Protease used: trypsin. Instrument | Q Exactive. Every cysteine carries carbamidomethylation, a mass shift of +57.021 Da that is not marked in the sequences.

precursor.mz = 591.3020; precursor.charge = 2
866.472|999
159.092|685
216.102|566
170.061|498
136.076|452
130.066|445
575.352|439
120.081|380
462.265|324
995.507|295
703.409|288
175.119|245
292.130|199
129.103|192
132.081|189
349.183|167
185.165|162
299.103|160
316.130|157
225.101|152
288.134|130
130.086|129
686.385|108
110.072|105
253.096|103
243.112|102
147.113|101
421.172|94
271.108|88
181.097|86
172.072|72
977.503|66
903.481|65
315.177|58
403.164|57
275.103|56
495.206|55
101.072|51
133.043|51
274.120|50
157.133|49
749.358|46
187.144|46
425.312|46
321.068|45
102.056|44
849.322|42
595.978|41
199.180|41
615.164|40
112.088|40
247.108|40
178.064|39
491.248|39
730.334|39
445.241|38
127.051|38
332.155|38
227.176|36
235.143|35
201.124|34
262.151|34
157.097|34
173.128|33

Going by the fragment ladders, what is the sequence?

Neutral mass 1180.589 Da (precursor m/z 591.3020, 2+).

Start at 19.018 (water plus a proton) and follow the y series from the C-terminus:
y1 175.119: +156.101 = R
y2 262.151: +87.032 = S
y3 349.183: +87.032 = S
y4 462.265: +113.082 = L/I
y5 575.352: +113.087 = L/I
y6 703.409: +128.057 = Q
y7 866.472: +163.063 = Y
y8 995.507: +129.035 = E
The whole peptide (MH+) lies 186.09 above the last y ion, matching W

The match is the peptide WEYQLLSSR. Its calculated mass is 1180.588 Da. The steps do not tell L from I, so the letters chosen there are not shown by the ladders.

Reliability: 0.99
Labelled peaks: y1 175.119, y2 262.151, y3 349.183, y4 462.265, y5 575.352, y6 703.409, y7 866.472, y8 995.507, b2 316.130, y3-NH3 332.155, y4-NH3 445.241, y6-NH3 686.385, y8-H2O 977.503, a2 288.134, int(LS-CO) 173.128, int(LL-CO) 199.180, int(LS) 201.124, int(LL) 227.176, int(YQ) 292.130, int(EYQ-H2O) 403.164, int(EYQ) 421.172, Q immonium 101.072, E immonium 102.056, R-NH3 immonium 112.088, Y immonium 136.076, W immonium 159.092